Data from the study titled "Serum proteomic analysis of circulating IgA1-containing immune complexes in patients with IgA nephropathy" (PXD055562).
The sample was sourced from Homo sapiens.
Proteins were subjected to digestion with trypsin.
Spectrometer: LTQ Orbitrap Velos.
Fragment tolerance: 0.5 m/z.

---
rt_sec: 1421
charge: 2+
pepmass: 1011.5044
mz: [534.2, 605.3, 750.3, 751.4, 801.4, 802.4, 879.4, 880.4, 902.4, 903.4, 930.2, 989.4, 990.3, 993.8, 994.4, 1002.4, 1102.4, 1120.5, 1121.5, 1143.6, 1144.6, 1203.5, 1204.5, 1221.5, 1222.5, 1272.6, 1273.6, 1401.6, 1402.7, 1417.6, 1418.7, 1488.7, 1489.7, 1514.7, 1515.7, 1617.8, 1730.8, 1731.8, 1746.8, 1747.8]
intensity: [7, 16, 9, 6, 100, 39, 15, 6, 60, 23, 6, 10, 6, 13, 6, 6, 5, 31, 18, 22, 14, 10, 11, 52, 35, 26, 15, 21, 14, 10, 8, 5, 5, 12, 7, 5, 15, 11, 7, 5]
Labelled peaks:
ion	m/z
y7	801.4
y8	902.4
b10	1221.5
y7 iso1	802.4
b10 iso1	1222.5
b9	1120.5
y11	1272.6
y8 iso1	903.4
y10	1143.6
y12	1401.6
b9 iso1	1121.5
y5	605.3
y11 iso1	1273.6
y15	1730.8
b7	879.4
y12 iso1	1402.7
y10 iso1	1144.6
y13	1514.7
b10-17	1204.5
y15 iso1	1731.8
b12	1417.6
b8-18	989.4
b10-18	1203.5
b6	750.3
b12 iso1	1418.7
y4	534.2
y13 iso1	1515.7
b15	1746.8
b7 iso1	880.4
precursor-18(2+)	1002.4
y16(2+)	930.2
b14	1617.8
b13	1488.7
b13 iso1	1489.7
b15 iso1	1747.8
b9-18	1102.4
Interpretation: YKSELEEQLTPVAEETR
P(correct): 0.99
Molecular formula: C87H140N22O33 | Precursor error: -0.5 ppm | Intensity explained: 96% | Bonds covered: 12 of 16 | Source protein: Apolipoprotein E (APOE, P02649) | Position in protein: 92-108 | Protein's organism: Homo sapiens | Precursor neutral mass: 2020.994 Da | Cleavage: one end was not made by the enzyme